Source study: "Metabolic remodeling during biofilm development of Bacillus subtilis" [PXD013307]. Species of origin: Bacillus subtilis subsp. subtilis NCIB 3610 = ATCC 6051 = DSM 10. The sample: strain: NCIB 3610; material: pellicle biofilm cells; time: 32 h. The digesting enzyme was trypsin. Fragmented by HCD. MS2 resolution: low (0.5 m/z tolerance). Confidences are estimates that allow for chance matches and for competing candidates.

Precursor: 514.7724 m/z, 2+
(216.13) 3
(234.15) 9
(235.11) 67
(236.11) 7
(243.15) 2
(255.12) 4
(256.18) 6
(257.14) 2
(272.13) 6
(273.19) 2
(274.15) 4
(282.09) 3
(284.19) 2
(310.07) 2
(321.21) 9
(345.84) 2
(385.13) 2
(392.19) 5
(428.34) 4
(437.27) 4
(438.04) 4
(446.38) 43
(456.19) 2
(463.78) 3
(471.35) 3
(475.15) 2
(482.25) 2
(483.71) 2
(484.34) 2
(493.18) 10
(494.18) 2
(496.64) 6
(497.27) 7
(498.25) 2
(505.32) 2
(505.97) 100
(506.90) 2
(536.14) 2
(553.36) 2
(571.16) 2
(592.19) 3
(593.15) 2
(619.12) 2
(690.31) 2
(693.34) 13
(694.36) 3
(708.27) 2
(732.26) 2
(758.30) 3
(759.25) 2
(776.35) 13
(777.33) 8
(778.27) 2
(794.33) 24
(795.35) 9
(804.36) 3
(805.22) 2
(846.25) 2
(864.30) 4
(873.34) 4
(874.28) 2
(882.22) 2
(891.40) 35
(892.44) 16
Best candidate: HPTTVTASSK (very strong)
Molecular formula: C43H73N13O16
Monoisotopic mass: 1027.5298 Da
Error: +0.4 ppm
Protein's organism: Bacillus subtilis
Observed mass: 1027.530 Da
Order not fixed by the main ion series: S9-K10
Annotation:
216.13  y2-H2O
234.15  y2
235.11  b2
321.21  y3
392.19  y4
437.27  b4
446.38  y9++
475.15  y5-H2O
493.18  y5
494.18  y5 13C
505.97  parent-H2O++
536.14  b5
690.31  b7-H2O
693.34  y7
694.36  y7 13C
708.27  b7
776.35  y8-H2O
794.33  y8
864.30  b9-H2O
891.40  y9
892.44  y9 13C